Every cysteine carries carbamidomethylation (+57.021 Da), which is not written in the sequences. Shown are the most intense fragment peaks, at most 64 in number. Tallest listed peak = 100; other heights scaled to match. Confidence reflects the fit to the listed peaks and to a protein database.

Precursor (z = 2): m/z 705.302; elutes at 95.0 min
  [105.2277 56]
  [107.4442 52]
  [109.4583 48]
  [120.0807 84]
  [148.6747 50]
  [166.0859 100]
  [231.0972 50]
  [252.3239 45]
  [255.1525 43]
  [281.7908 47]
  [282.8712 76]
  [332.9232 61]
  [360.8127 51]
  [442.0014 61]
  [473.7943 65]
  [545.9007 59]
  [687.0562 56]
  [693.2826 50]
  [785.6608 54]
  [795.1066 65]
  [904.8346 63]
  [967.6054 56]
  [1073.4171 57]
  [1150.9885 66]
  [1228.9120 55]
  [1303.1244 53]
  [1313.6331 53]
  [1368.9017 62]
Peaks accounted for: 120.0807 (immonium F), 166.0859 (y1), 231.0972 (b2)
Best match: TETPNWAGQDSGF
Posterior probability: 0.60

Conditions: Source species: Sparus aurata. Recorded for this sample: material: skin mucus; treatment: hypoxia. enzyme=trypsin. Instrument: Q Exactive.